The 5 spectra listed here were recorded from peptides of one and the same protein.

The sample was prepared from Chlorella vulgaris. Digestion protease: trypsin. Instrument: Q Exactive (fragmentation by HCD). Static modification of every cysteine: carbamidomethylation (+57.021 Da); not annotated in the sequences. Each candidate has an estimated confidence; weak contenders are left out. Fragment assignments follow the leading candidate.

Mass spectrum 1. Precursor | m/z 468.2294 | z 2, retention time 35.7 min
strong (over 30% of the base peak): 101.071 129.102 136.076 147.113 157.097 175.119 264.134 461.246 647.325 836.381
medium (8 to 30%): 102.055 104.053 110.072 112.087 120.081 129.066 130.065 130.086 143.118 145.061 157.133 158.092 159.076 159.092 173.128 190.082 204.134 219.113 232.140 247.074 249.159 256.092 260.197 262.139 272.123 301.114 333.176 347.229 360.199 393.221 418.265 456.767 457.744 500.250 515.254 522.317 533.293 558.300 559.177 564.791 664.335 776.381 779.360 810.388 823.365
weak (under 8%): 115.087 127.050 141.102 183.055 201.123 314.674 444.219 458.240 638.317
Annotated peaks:
* 104.053 = imm(M)
* 129.102 = a2
* 130.086 = y1-NH3
* 147.113 = y1
* 157.097 = b2
* 201.123 = y4-NH3^2
* 260.197 = y2
* 272.123 = b3
* 347.229 = y3
* 418.265 = y4
* 533.293 = y5
* 664.335 = y6
* 779.360 = y7
* 836.381 = y8
Suggested sequence: VGDMDASIK (0.99)

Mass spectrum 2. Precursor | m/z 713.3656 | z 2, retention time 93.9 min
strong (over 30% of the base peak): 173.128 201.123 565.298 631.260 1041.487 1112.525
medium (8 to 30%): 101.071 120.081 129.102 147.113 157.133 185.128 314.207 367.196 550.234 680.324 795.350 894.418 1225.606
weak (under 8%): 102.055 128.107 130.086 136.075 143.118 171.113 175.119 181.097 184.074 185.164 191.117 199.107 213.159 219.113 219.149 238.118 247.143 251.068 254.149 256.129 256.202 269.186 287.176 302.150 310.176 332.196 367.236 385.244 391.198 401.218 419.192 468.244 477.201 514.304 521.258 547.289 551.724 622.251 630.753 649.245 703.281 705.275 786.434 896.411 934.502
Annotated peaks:
* 120.081 = imm(F)
* 129.102 = y1-H2O
* 130.086 = y1-NH3
* 136.075 = imm(Y)
* 147.113 = y1
* 157.133 = internal IA-CO
* 171.113 = internal PT-CO
* 173.128 = a2
* 181.097 = internal PT-H2O
* 185.128 = internal IA
* 185.164 = internal VI-CO
* 191.117 = internal AF-CO
* 199.107 = internal PT
* 201.123 = b2
* 213.159 = internal VI
* 219.113 = internal AF
* 219.149 = internal FV-CO
* 238.118 = internal PTG-H2O
* 247.143 = internal FV
* 256.129 = internal PTG
* 310.176 = y2
* 314.207 = b3
* 332.196 = internal IAF
* 367.196 = y3
* 367.236 = b4-H2O
* 385.244 = b4
* 419.192 = internal PTGY
* 468.244 = y4
* 514.304 = b5-H2O
* 547.289 = y5-H2O
* 565.298 = y5
* 680.324 = y6
* 795.350 = y7
* 894.418 = y8
* 1041.487 = y9
* 1112.525 = y10
* 1225.606 = y11
Suggested sequence: TVIAFVDDPTGYK (0.99)

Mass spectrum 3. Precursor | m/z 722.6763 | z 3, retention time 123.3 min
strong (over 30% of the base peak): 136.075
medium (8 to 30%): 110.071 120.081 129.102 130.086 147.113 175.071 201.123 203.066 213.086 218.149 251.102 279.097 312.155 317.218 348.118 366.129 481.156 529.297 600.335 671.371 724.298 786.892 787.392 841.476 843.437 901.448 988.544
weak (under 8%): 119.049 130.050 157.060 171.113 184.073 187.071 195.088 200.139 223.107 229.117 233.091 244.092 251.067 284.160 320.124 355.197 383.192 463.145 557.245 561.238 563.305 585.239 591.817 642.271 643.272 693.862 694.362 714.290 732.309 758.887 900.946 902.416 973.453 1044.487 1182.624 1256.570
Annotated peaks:
* 110.071 = imm(H)
* 120.081 = imm(F)
* 129.102 = y1-H2O
* 130.086 = y1-NH3
* 136.075 = imm(Y)
* 147.113 = y1
* 171.113 = internal IG
* 175.071 = a2
* 187.071 = internal GE
* 195.088 = internal GH
* 200.139 = y2-H2O
* 201.123 = y2-NH3
* 203.066 = b2
* 213.086 = internal PD
* 218.149 = y2
* 223.107 = internal SY-CO
* 229.117 = internal DI
* 233.091 = internal SY-H2O
* 244.092 = internal GEG
* 251.102 = internal SY
* 279.097 = internal YD
* 312.155 = internal PDV
* 317.218 = y3
* 348.118 = b3-H2O
* 366.129 = b3
* 383.192 = internal APDV
* 463.145 = b4-H2O
* 481.156 = b4
* 529.297 = y5
* 563.305 = y11^2
* 591.817 = y12^2
* 600.335 = y6
* 671.371 = y7
* 693.862 = y14^2
* 694.362 = y14^2+i
* 786.892 = y16^2
* 787.392 = y16^2+i
* 841.476 = y9
* 843.437 = y17^2
* 900.946 = y18^2
* 901.448 = y18^2+i
* 988.544 = y10
* 1182.624 = y12
Suggested sequence: DSYDIGEGFGHFGIAAPDVAK (0.99)

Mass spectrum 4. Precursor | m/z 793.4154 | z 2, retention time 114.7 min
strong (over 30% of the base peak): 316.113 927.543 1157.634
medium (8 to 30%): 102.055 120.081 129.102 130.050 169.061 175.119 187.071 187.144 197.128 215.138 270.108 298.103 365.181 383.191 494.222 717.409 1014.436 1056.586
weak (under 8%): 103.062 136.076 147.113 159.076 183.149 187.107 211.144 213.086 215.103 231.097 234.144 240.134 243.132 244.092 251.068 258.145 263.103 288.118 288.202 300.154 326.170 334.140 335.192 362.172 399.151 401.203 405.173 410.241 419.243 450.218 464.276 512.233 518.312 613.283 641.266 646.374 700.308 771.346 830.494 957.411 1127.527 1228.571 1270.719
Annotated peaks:
* 102.055 = a1
* 159.076 = a2
* 169.061 = b2-H2O
* 175.119 = y1
* 183.149 = internal PL-CO
* 187.071 = b2
* 187.144 = internal IT-CO
* 197.128 = internal IT-H2O
* 211.144 = internal PL
* 213.086 = internal TE-H2O
* 215.138 = internal IT
* 231.097 = internal TE
* 243.132 = internal EI
* 288.118 = a3
* 288.202 = y2
* 298.103 = b3-H2O
* 300.154 = internal GEI
* 316.113 = b3
* 401.203 = internal GEIT
* 410.241 = internal PLAQ
* 419.243 = y3
* 464.276 = y8^2
* 512.233 = b5-H2O
* 518.312 = y4
* 646.374 = y5
* 717.409 = y6
* 830.494 = y7
* 927.543 = y8
* 1056.586 = y9
* 1157.634 = y10
* 1270.719 = y11
Suggested sequence: EGEITEPLAQVMLR (0.99)
Likely also present: VDFAATTGVEGVTLGGEASYDTSK (3+, m/z 792.38): y1 147.113, b2 215.103, y2 234.144, y3 335.192, b3 362.172, y4 450.218, y5 613.283, y7 771.346, y9 957.411, y10 1014.436, y11 1127.527, y12 1228.571

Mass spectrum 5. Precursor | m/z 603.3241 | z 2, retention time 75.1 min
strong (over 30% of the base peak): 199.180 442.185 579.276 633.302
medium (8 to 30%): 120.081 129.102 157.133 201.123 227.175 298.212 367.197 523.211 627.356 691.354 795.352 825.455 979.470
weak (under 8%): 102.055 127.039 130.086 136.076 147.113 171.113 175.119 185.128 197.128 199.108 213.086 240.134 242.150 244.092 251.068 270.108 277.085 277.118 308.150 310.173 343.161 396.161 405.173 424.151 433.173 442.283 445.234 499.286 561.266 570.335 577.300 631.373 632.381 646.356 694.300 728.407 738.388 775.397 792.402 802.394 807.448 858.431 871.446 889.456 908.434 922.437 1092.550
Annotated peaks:
* 129.102 = y1-H2O
* 130.086 = y1-NH3
* 136.076 = imm(Y)
* 147.113 = y1
* 199.180 = a2
* 227.175 = b2
* 270.108 = internal PDG
* 298.212 = b3
* 310.173 = y2
* 367.197 = y3
* 433.173 = internal PDGY
* 561.266 = y5-H2O
* 579.276 = y5
* 694.300 = y6
* 795.352 = y7
* 908.434 = y8
* 979.470 = y9
* 1092.550 = y10
Suggested sequence: ILAITDPDGYK (0.99)
Likely also present: KEQIFEM[Oxidation]PTGGAAIM[Oxidation]R (3+, m/z 604.30): y1 175.119, b4 499.286, b5 646.356, y7 691.354, b6 775.397, y8 792.402, y9 889.456, b7 922.437

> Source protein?
lactoylglutathione lyase (D9Q98_003052, A0A9D4TVW1).

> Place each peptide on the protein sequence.
VGDMDASIK (57-65), DSYDIGEGFGHFGIAAPDVAK (111-131), TVIAFVDDPTGYK (155-167), EGEITEPLAQVMLR (174-187), ILAITDPDGYK (288-298).

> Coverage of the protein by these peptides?
68 of 315 amino acid residues (22%).